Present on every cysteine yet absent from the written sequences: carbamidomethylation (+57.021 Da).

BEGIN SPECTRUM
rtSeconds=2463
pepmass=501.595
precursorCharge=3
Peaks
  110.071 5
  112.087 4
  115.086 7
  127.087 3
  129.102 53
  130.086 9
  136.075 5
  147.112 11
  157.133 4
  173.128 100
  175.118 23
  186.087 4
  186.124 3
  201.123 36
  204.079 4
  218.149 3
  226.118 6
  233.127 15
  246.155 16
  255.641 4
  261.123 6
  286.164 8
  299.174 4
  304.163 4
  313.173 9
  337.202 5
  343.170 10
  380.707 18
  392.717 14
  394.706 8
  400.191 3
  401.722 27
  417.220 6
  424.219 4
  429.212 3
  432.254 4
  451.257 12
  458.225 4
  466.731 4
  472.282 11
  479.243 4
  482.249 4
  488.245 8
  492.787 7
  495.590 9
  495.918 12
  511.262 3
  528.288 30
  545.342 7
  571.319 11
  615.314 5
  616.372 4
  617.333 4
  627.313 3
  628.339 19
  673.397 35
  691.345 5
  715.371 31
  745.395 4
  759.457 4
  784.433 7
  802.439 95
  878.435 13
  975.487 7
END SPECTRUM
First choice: RADGKPYSGPVEAR (high, 99%)
Calculated mass: 1501.7637 Da | Intensity explained: 30% | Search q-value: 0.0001 | Protein: Cartilage intermediate layer protein 2 (CILP2, Q8IUL8) | Precursor neutral mass: 1501.763 Da
Fragment annotation: 112.087 immonium R-NH3, 136.075 immonium Y, 175.118 y1+, 246.155 y2+, 255.641 b5-H2O++, 286.164 y5++, 313.173 b6++, 343.170 b3+, 394.706 b7++, 400.191 b4+, 429.212 b8-H2O++, 466.731 b9++, 479.243 y9-H2O++, 488.245 y9++, 495.590 p-H2O+++, 495.918 p-NH3+++, 511.262 b5-NH3+, 528.288 b5+, 571.319 y5+, 628.339 y6+, 715.371 y7+, 878.435 y8+, 975.487 y9+
Likely co-fragmented peptide: TVEGALKER, charge 2, m/z 501.78; its peaks: 201.123 b2+, 304.163 y2+, 432.254 y3+, 458.225 b5+, 545.342 y4+, 616.372 y5+, 673.397 y6+, 802.439 y7+

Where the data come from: Organisms in this study: Homo sapiens and Mus musculus. Proteolytic enzyme: trypsin. Instrument = Q Exactive.